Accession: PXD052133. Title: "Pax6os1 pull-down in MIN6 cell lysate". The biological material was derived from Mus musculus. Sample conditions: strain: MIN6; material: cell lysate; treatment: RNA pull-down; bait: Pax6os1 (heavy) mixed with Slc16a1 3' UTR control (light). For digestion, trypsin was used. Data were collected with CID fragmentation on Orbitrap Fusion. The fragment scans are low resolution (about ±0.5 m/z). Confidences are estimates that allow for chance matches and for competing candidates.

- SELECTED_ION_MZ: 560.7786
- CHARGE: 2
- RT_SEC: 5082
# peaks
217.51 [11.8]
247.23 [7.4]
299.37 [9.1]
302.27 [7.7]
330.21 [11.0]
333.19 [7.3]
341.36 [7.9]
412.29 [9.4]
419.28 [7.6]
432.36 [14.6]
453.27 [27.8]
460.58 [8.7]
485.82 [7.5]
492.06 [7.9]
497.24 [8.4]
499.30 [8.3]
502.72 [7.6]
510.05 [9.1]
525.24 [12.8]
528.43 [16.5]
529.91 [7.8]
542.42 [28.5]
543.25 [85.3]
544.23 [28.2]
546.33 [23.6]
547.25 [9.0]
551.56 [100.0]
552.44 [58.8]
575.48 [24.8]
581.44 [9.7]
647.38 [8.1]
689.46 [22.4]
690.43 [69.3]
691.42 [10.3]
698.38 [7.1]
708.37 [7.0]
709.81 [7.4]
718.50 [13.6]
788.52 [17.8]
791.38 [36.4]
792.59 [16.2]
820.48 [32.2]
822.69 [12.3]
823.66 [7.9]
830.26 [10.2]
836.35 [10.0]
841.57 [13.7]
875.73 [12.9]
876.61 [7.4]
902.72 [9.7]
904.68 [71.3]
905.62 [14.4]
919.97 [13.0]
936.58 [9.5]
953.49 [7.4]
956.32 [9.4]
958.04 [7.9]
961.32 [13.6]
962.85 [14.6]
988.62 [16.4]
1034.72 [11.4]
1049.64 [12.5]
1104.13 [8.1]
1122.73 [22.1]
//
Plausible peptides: {"TDLTDYLNR(+10)": "99%"}
Elemental formula: C41[13C]6H75N9[15N]4O18
Intensity explained: 36%
Bond coverage: 7 of 8
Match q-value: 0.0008
Protein: Cytochrome b-c1 complex subunit 1, mitochondrial (Uqcrc1, Q9CZ13)
Species: Mus musculus
Residues whose order the peaks leave open: T1-D2
Explained peaks:
| m/z | ion |
|---|---|
| 299.37 | y(2)+ |
| 302.27 | a(3)+ |
| 330.21 | b(3)+ |
| 412.29 | y(3)+ |
| 528.43 | b(5)-H2O+ |
| 546.33 | b(5)+ |
| 547.25 | b(5)+ isotope |
| 551.56 | precursor-H2O++ |
| 575.48 | y(4)+ |
| 690.43 | y(5)+ |
| 791.38 | y(6)+ |
| 904.68 | y(7)+ |
| 905.62 | y(7)+ isotope |
| 936.58 | b(8)+ |